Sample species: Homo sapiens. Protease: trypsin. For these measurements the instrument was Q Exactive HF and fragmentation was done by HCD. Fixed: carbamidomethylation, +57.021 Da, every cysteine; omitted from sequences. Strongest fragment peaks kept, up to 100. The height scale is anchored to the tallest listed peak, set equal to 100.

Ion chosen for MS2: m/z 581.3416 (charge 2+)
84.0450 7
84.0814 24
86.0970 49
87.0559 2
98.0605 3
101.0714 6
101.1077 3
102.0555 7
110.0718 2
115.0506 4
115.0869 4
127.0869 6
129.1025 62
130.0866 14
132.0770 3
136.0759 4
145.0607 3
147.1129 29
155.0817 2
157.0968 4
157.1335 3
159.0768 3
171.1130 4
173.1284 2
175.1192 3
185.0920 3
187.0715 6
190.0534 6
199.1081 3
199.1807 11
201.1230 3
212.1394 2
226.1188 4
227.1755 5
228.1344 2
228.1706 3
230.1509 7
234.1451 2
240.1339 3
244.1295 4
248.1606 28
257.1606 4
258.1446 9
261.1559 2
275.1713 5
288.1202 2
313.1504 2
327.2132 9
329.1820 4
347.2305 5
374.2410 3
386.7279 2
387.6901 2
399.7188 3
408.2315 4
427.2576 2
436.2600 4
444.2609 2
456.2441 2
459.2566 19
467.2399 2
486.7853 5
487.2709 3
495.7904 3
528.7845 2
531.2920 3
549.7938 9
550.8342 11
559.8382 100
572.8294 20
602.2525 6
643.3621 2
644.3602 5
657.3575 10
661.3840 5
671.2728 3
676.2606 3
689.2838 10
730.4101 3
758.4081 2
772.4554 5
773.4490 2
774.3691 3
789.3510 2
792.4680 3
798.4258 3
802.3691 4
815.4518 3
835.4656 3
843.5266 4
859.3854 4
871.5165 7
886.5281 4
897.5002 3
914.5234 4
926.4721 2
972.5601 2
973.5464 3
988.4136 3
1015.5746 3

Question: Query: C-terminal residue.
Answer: Lysine (K).

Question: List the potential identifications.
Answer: IGRPGYK[+43.0058]VTK
Confidence: good

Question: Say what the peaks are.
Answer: y(1) +K 147.1129, y(2) +T 248.1606, y(3) +V 347.2305, y(7) 835.4656, b(2) +IG 171.1130, b(3) +R 327.2132, b(6) +PGY 644.3602, b(7) +K[+43.0058] 815.4518, b(7)^2 408.2315, b(8) +V 914.5234, b(9) +T 1015.5746, y(1)-H2O 129.1025, y(1)-NH3 130.0866, y(2)-H2O 230.1509, y(8)-H2O 973.5464, b(7)-NH3 798.4258, b(7)-NH3^2 399.7188, b(8)-NH3 897.5002, a(8) 886.5281, precursor-NH3^2 572.8294, imm. K-NH3 84.0814, imm. L/I 86.0970, imm. K 101.1077, imm. Y 136.0759